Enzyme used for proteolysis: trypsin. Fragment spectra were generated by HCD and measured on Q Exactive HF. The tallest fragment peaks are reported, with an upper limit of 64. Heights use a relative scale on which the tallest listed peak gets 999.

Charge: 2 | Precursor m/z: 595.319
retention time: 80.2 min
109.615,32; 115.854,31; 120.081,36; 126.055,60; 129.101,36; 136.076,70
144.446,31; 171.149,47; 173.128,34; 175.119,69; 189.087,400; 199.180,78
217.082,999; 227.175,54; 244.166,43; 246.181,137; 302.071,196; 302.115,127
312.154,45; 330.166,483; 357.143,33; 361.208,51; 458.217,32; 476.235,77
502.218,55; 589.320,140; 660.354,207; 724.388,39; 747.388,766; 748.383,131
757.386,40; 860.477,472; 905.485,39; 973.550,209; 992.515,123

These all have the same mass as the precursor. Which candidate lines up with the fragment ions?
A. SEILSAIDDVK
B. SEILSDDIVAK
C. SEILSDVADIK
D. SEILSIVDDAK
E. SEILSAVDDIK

SEILSAIDDVK, choice A. b and y ions with a match: 10 for A, 6 for B, 6 for C, 6 for D and 7 for E.

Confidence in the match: 99%
Fragment ions: 129.101 = y1-H2O, 189.087 = a2, 199.180 = IL-CO internal, 217.082 = b2, 227.175 = IL internal, 246.181 = y2, 312.154 = b3-H2O, 330.166 = b3, 361.208 = y3, 476.235 = y4, 589.320 = y5, 660.354 = y6, 747.388 = y7, 860.477 = y8, 973.550 = y9